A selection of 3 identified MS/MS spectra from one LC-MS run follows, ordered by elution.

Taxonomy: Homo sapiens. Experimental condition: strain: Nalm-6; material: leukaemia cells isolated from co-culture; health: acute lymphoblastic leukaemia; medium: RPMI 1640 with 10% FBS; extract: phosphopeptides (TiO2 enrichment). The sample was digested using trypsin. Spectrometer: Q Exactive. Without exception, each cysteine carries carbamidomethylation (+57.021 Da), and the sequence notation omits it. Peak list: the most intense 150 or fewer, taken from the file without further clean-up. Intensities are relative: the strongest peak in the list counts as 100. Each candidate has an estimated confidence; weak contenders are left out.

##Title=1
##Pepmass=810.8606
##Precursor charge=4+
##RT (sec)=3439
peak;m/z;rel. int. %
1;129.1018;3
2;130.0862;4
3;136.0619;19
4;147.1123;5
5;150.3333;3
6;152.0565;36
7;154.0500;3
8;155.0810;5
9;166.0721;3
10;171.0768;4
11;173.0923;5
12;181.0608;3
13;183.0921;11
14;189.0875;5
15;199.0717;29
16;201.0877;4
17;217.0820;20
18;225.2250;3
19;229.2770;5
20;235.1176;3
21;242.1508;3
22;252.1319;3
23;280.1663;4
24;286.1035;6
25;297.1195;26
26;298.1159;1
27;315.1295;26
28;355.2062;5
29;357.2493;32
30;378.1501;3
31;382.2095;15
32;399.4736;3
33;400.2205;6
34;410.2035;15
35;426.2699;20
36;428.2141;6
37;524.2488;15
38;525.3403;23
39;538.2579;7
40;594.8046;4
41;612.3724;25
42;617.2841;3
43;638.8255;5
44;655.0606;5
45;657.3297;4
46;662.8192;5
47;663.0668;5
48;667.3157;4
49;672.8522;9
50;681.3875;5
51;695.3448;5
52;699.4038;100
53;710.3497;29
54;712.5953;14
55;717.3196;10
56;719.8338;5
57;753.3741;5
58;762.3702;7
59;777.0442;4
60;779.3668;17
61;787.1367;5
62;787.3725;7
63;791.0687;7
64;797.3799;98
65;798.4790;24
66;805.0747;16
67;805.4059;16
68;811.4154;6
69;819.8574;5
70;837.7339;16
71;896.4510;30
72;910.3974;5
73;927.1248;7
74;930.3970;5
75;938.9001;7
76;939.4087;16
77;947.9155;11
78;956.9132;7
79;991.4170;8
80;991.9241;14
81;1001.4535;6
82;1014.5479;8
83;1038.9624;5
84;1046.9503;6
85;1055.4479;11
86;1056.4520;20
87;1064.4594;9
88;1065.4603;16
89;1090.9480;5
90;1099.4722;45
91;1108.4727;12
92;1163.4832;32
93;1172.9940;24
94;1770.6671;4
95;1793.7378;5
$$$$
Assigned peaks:
m/z 147.1123: y1 +K
m/z 357.2493: y3 +PL
m/z 524.2488: y4 +S[+79.9663]
m/z 710.3497: y6 +SV
m/z 797.3799: y7 +S
m/z 896.4510: y8 +V
m/z 201.0877: b2 +EA
m/z 315.1295: b3 +N
m/z 428.2141: b4 +L
m/z 1056.4520: b9
m/z 956.9132: b17²⁺
m/z 1108.4727: b20²⁺ +SES
m/z 1172.9940: b21²⁺ +E
m/z 129.1018: y1-H2O
m/z 130.0862: y1-NH3
m/z 426.2699: y4-H3PO4
m/z 525.3403: y5-H3PO4
m/z 612.3724: y6-H3PO4
m/z 699.4038: y7-H3PO4
m/z 779.3668: y7-H2O
m/z 798.4790: y8-H3PO4
m/z 1014.5479: y10-H3PO4
m/z 753.3741: y15-H3PO4²⁺
m/z 297.1195: b3-H2O
m/z 410.2035: b4-H2O
m/z 538.2579: b5-H2O
m/z 910.3974: b8-NH3
m/z 947.9155: b17-H2O²⁺
m/z 991.4170: b18-H2O²⁺
m/z 991.9241: b18-NH3²⁺
m/z 1099.4722: b20-H2O²⁺
m/z 173.0923: a2
m/z 400.2205: a4
m/z 171.0768: internal-ST-H2O
m/z 189.0875: internal-ST
m/z 199.0717: internal-SE-H2O
m/z 217.0820: internal-SE
m/z 242.1508: internal-LQ
Best hit: EANLQQNEEKNHSDSSTSESEVSSVS[+79.9663]PLK, 99%
Modifications: phosphorylation on S26
Share of listed intensity explained: 63%
Precursor neutral mass: 3239.413 Da

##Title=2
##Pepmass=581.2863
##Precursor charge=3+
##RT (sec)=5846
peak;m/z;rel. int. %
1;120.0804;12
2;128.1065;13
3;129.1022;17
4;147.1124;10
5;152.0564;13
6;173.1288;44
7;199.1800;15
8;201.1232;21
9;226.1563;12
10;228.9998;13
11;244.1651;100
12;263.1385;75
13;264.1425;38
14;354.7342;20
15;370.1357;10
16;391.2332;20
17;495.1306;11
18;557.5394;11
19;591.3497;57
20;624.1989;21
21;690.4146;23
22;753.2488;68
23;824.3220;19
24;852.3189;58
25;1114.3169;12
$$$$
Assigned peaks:
m/z 147.1124: y1 +K
m/z 244.1651: y2 +P
m/z 391.2332: y3 +F
m/z 591.3497: y5 +TV
m/z 690.4146: y6 +V
m/z 201.1232: b2 +VT
m/z 824.3220: b7
m/z 129.1022: y1-H2O
m/z 226.1563: y2-H2O
m/z 173.1288: a2
m/z 753.2488: internal-PPEGY[+79.9663]E
m/z 120.0804: imm(F)
Best hit: VTPPEGY[+79.9663]EVVTVFPK, 95%; else VT[+79.9663]PPEGYEVVTVFPK, 5%
Modifications: phosphorylation on Y7
Share of listed intensity explained: 56%
Precursor neutral mass: 1740.837 Da

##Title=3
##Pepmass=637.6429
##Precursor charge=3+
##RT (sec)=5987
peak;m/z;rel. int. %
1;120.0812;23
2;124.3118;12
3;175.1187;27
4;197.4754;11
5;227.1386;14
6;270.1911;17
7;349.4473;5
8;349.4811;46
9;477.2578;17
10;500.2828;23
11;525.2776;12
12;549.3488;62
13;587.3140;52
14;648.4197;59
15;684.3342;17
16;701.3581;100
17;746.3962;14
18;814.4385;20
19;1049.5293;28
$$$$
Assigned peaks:
m/z 175.1187: y1 +R
m/z 500.2828: y4 +PLD
m/z 587.3140: y5 +S
m/z 701.3581: y6 +N
m/z 814.4385: y7 +L
m/z 270.1911: b2 +RI
m/z 746.3962: b6
m/z 684.3342: y6-NH3
m/z 549.3488: b5-H3PO4
m/z 648.4197: b6-H3PO4
Best hit: RIPS[+79.9663]IVSS[+79.9663]PLNSPLDR, 85%; else RIPS[+79.9663]IVS[+79.9663]SPLNSPLDR, 15%
Modifications: phosphorylation on S4 and phosphorylation on S8
Share of listed intensity explained: 70%
Precursor neutral mass: 1909.907 Da